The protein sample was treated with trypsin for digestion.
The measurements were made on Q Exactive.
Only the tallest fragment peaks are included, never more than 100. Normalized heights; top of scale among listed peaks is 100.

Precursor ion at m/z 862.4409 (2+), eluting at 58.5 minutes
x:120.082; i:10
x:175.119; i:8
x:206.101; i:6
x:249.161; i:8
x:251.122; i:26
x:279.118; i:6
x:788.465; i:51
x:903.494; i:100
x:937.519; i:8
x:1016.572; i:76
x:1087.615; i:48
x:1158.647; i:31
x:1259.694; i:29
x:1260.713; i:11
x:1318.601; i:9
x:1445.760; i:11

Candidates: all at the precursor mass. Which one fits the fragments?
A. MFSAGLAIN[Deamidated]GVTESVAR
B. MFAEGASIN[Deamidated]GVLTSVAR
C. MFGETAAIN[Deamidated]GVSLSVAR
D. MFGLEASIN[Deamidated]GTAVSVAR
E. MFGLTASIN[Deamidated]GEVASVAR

Candidate C: MFGETAAIN[Deamidated]GVSLSVAR.

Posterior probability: 0.99
Peak assignments: {"120.082": "Imm-F", "175.119": "y1", "251.122": "a2", "279.118": "b2", "788.465": "y8", "903.494": "y9", "1016.572": "y10", "1087.615": "y11", "1158.647": "y12", "1259.694": "y13", "1445.760": "y15"}